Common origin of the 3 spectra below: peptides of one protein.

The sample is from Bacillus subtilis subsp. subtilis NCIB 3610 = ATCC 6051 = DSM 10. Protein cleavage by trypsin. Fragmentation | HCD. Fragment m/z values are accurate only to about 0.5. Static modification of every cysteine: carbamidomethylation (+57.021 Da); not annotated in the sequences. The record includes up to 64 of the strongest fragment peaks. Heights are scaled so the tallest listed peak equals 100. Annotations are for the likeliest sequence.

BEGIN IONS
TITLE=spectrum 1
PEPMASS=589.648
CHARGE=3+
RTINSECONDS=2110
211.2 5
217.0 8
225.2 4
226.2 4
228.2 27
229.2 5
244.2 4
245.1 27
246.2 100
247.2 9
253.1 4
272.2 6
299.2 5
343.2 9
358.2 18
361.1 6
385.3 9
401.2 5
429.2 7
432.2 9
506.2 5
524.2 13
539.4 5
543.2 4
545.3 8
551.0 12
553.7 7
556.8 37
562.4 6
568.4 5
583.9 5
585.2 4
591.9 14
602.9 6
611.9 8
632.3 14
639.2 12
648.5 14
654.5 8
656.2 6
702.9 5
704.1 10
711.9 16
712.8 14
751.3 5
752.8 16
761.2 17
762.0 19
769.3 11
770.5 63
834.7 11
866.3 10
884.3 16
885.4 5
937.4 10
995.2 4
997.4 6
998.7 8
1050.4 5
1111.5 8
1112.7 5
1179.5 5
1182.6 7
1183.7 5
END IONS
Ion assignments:
211.2 → b2-NH3
228.2 → b2 or y2-H2O
246.2 → y2
343.2 → b3
361.1 → y3
385.3 → y7^2
432.2 → y4
545.3 → y5
585.2 → b5
591.9 → y11^2
611.9 → b11^2
632.3 → y6
639.2 → b6-NH3 or y12-H2O^2
648.5 → y12^2
656.2 → b6
704.1 → b13^2 or y13-H2O^2
761.2 → b14^2 or y14-H2O^2
769.3 → y7
770.5 → y14^2
834.7 → y15^2
884.3 → y8
885.4 → y8 M+1
997.4 → y9
1111.5 → y10
1182.6 → y11
1183.7 → y11 M+1
Ranking:
#1 VKDELANIDHSIADVK | very high

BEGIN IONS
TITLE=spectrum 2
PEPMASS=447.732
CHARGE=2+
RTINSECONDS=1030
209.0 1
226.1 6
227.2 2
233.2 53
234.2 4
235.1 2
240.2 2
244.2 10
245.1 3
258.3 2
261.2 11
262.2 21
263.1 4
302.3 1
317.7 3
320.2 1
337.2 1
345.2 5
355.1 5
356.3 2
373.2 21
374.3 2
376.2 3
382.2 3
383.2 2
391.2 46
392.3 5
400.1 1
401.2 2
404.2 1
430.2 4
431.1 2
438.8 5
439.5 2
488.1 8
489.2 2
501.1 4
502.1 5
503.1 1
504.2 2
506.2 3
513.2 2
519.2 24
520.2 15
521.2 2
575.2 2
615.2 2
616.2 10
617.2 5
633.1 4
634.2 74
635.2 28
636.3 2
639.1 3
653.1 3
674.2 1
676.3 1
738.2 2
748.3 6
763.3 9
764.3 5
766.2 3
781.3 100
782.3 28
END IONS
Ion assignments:
233.2 → a2
261.2 → b2
262.2 → y2
373.2 → y3-H2O
374.3 → y3-H2O M+1
376.2 → b3
391.2 → y3 or y6^2
501.1 → y4-H2O
519.2 → y4
616.2 → b5-NH3 or y5-H2O
634.2 → y5
635.2 → y5 M+1
748.3 → b6
763.3 → y6-H2O
781.3 → y6
782.3 → y6 M+1
Ranking:
#1 IFDKEDK | very high

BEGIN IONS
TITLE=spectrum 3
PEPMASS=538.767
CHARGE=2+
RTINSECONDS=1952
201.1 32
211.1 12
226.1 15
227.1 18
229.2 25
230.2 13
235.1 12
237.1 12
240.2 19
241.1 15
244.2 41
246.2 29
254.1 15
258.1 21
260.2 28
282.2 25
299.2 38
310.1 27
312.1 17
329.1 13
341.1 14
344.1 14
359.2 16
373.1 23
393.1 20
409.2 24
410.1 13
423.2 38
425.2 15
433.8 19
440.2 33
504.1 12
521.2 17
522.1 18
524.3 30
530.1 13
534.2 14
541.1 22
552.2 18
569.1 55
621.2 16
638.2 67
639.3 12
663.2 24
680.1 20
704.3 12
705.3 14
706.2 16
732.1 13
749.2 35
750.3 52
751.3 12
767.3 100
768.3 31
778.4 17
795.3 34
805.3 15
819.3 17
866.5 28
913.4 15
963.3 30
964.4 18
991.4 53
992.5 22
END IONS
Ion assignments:
211.1 → b2
229.2 → y2-NH3
246.2 → y2
282.2 → a3
310.1 → b3
409.2 → y3
433.8 → y7^2
524.3 → y4
621.2 → y5-NH3
638.2 → y5
639.3 → y5 M+1
767.3 → y6
768.3 → y6 M+1
866.5 → y7
Ranking:
#1 (pyro)-QVVENDYVK | very high

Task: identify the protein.
Petrobactin-binding protein YclQ (yclQ, P94421).

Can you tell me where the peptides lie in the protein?
IFDKEDK (162-168), VKDELANIDHSIADVK (169-184), QVVENDYVK (268-276).

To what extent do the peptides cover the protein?
Sequence coverage: 32/317 residues, 10%.